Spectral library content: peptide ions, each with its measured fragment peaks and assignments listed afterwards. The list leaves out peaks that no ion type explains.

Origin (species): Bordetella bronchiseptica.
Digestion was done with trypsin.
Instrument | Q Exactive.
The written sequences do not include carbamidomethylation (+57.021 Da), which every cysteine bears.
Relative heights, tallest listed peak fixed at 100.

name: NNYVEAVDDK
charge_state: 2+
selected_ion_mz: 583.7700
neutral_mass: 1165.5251
mz_array: [102.0555, 129.1025, 130.0866, 136.0761, 147.1130, 201.1004, 212.0666, 229.0932, 262.1400, 375.1307, 377.1680, 392.1576, 547.2749, 676.3149, 775.3759, 938.4397]
intensity_array: [10, 100, 26, 55, 24, 8, 16, 19, 22, 9, 13, 8, 10, 19, 13, 7]
assignment: ["imm(E)", "y1-H2O", "y1-NH3", "imm(Y)", "y1", "a2", "b2-NH3", "b2", "y2", "b3-NH3", "y3", "b3", "y5", "y6", "y7", "y8"]
P(correct): 0.99

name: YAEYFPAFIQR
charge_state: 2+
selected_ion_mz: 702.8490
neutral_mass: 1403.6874
mz_array: [102.0552, 112.0869, 120.0808, 136.0755, 141.1022, 158.0925, 169.0968, 173.0926, 175.1188, 201.0867, 207.1124, 235.1072, 242.1489, 245.1278, 265.1177, 275.1017, 283.1436, 286.1501, 293.1126, 303.1764, 311.1386, 316.1670, 336.1545, 364.1496, 366.2136, 399.2361, 416.2621, 422.1692, 429.2500, 440.1839, 499.2189, 511.2205, 527.2131, 563.3302, 634.3665, 714.3936, 731.4184, 861.4625, 878.4852, 1041.5505, 1170.5927, 1241.6331]
intensity_array: [7, 2, 26, 100, 4, 2, 11, 2, 19, 13, 59, 65, 2, 2, 15, 2, 12, 6, 10, 5, 10, 12, 4, 38, 4, 3, 4, 2, 4, 2, 4, 2, 3, 7, 8, 6, 99, 3, 35, 21, 12, 4]
assignment: ["imm(E)", "imm(R-NH3)", "imm(F)", "imm(Y)", "PA-CO internal", "y1-NH3", "PA internal", "AE-CO internal", "y1", "AE internal", "a2", "b2", "IQ internal", "FP internal", "EY-CO internal", "EY-H2O internal", "YF-CO internal", "y2-NH3", "EY internal", "y2", "YF internal", "FPA internal", "a3", "b3", "y6^2+", "y3-NH3", "y3", "EYF-H2O internal", "PAFI internal", "EYF internal", "a4", "AEYF internal", "b4", "y4", "y5", "y6-NH3", "y6", "y7-NH3", "y7", "y8", "y9", "y10"]
P(correct): 0.99

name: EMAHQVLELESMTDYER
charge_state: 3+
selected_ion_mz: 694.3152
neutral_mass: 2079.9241
mz_array: [101.0713, 102.0557, 104.0536, 110.0716, 136.0757, 158.0920, 175.1191, 467.2256, 582.2596, 597.2450, 683.3024, 696.3160, 814.3438, 901.3707, 938.4410, 1030.4250]
intensity_array: [43, 64, 28, 42, 33, 18, 100, 35, 24, 18, 56, 38, 27, 57, 37, 18]
assignment: ["imm(Q)", "a1", "imm(M)", "imm(H)", "imm(Y)", "y1-NH3", "y1", "y3", "y4", "b5", "y5", "b6", "y6", "y7", "b8", "y8"]
P(correct): 0.99